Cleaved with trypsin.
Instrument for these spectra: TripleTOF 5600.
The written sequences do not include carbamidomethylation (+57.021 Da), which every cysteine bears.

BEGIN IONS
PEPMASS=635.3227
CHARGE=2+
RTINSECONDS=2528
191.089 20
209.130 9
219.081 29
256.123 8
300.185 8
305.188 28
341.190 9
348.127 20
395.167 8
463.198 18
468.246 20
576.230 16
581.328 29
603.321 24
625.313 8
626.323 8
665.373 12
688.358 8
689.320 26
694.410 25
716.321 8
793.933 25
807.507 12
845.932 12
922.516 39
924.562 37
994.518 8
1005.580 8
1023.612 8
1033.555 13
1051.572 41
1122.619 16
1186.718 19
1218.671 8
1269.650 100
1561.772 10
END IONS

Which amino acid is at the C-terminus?
Residue: lysine (K).

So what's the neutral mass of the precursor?
A neutral mass of 1268.631 Da follows from (m/z − 1.00728) × 2.

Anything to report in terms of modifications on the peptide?
Yes: oxidation on M1.

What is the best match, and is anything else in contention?
M[Oxidation]AEDLILYGTK
Probability correct: 99%
Other possibilities: none in contention

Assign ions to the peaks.
1269.650 prec; 1051.572 y9; 922.516 y8; 219.081 b2; 581.328 y5; 689.320 b6; 694.410 y6; 348.127 b3; 468.246 y4; 1122.619 y10; 576.230 b5; 1033.555 y9-H2O; 807.507 y7; 626.323 prec-H2O^2+

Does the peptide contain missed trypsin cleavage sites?
There are none.

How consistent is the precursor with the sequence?
The calculated m/z equals 635.3234; accordingly, the error equals -1.1 ppm.